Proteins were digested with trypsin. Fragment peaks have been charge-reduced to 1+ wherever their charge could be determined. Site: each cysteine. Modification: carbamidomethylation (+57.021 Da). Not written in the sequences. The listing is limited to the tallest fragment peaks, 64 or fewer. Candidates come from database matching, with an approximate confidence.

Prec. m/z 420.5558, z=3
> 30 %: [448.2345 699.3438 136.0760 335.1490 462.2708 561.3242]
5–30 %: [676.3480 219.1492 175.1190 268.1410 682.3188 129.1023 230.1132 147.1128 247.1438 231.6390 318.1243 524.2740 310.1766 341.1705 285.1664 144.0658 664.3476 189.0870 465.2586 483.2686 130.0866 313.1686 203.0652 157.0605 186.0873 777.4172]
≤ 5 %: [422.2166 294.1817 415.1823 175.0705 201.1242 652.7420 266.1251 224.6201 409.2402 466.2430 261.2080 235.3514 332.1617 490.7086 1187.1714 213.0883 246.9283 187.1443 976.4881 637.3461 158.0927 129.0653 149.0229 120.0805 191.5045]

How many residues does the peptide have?
Number of residues: 10.

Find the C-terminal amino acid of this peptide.
Arginine, R.

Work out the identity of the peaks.
448.2345 is y3, 699.3438 is b6, 335.1490 is y2, 561.3242 is y4, 676.3480 is y5, 175.1190 is y1, 268.1410 is b2-NH3, 682.3188 is b6-NH3, 318.1243 is y2-NH3, 341.1705 is b6-H2O^2, 285.1664 is b2, 465.2586 is b4-H2O, 483.2686 is b4, 415.1823 is int. PTTD, 224.6201 is y3^2, 466.2430 is b4-NH3, 158.0927 is y1-NH3

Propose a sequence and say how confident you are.
QRPTTDIICR, probability 99%

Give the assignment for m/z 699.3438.
m/z: 699.3438 | Ion: b6 | Description: the first 6 residues (QRPTTD), charge 1+